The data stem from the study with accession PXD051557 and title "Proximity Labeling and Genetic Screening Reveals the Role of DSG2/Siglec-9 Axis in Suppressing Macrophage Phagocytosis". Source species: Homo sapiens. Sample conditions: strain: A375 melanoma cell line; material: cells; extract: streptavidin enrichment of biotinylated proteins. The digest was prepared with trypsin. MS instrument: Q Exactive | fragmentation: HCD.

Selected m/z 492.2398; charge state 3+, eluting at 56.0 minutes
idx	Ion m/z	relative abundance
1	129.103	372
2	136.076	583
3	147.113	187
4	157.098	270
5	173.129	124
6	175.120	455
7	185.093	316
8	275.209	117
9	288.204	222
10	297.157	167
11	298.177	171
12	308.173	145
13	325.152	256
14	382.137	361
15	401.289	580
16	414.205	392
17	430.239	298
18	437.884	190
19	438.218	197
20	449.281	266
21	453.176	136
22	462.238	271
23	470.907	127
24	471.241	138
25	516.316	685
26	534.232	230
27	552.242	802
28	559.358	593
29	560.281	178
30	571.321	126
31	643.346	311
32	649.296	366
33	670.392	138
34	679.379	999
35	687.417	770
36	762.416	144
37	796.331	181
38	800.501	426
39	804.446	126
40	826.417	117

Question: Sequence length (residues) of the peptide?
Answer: Its length is 12 residues.

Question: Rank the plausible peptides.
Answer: VAHEDPM(ox)YDIIR [99%]

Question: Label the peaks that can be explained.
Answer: 175.120 [y1], 288.204 [y2], 401.289 [y3], 516.316 [y4], 679.379 [y5], 826.417 [y6], 462.238 [y7++], 308.173 [b3], 552.242 [b5], 649.296 [b6], 325.152 [b6++], 796.331 [b7], 762.416 [y6-CH4SO], 430.239 [y7-CH4SO++], 534.232 [b5-H2O], 470.907 [p-CH4SO+++], 382.137 [int. HED], 453.176 [int. AHED], 136.076 [Imm-Y], 471.241 [p-CH4SO+++ 13C]

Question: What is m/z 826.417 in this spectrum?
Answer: At m/z 826.417: y6, corresponding to the last 6 residues (MYDIIR), charge 1+.

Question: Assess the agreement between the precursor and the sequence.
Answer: The m/z calculates to 492.2380, so the error is +3.6 ppm.